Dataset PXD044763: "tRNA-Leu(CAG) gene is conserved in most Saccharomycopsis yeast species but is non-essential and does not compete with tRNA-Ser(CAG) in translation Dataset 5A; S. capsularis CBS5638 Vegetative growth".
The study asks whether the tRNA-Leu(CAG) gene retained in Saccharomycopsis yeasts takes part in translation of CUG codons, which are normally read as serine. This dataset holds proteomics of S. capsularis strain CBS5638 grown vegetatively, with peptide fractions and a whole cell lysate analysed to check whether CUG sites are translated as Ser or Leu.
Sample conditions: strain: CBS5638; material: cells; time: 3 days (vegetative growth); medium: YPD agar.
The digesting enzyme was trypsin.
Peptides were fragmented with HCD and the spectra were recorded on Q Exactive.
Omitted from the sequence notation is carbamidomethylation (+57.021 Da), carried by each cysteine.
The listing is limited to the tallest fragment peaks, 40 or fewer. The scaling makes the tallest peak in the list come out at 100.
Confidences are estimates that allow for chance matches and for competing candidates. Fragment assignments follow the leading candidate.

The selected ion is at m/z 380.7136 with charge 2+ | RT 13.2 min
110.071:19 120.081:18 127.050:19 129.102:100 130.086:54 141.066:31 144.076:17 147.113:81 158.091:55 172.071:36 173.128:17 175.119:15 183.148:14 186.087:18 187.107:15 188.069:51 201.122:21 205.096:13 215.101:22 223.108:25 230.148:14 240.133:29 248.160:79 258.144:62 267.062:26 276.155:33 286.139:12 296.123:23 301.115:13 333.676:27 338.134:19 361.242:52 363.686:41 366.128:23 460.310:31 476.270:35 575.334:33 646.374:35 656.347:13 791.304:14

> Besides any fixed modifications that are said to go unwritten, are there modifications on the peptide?
No, none to report.

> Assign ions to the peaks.
m/z 147.11: y1
m/z 248.16: y2
m/z 361.24: y3
m/z 460.31: y4
m/z 575.33: y5
m/z 646.37: y6
m/z 186.09: b2
m/z 301.12: b3
m/z 129.10: y1-H2O
m/z 130.09: y1-NH3
m/z 230.15: y2-H2O
m/z 158.09: a2
m/z 286.14: int. ADV

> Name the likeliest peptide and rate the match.
* NADVLTK	99%

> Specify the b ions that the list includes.
b2 and b3.